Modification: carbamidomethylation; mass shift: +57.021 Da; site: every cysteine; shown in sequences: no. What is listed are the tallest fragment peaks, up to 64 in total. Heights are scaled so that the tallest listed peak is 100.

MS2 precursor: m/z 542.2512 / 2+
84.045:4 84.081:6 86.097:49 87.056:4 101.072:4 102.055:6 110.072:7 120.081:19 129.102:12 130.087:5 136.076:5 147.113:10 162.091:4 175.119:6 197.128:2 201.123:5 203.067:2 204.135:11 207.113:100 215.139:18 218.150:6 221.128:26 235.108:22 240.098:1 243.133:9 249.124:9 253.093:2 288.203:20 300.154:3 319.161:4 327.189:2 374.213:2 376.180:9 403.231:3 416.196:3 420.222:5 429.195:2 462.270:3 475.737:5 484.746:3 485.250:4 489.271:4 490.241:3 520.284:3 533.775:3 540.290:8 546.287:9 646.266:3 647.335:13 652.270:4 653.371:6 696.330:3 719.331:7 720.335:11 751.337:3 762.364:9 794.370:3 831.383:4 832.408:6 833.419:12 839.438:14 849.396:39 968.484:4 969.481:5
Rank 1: SFSDTGLGDGK
Probability: 99%
PTMs: none
Calculated mass: 1082.4880 Da
Error: -0.2 ppm
Matched intensity: 56%
Cleavages seen: 9 of 10
Species: Homo sapiens
Observed mass: 1082.488 Da
Peak identities: immonium K-NH3 = 84.081 | immonium L/I = 86.097 | immonium F = 120.081 | y1-H2O = 129.102 | y1-NH3 = 130.087 | y1 = 147.113 | SD internal = 203.067 | y2 = 204.135 | a2 = 207.113 | b2 = 235.108 | y3 = 319.161 | y4 = 376.180 | y9-H2O++ = 416.196 | y5 = 489.271 | y6 = 546.287 | y7 = 647.335 | y8 = 762.364 | y9-H2O = 831.383 | y9 = 849.396

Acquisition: Organism: Homo sapiens. Experimental condition: run type: fraction series; strain: Hep3B; material: cells; health: hepatocellular carcinoma; method: Q Exactive, data-dependent LC-MS/MS; fraction: fraction 19. Fragmentation by HCD.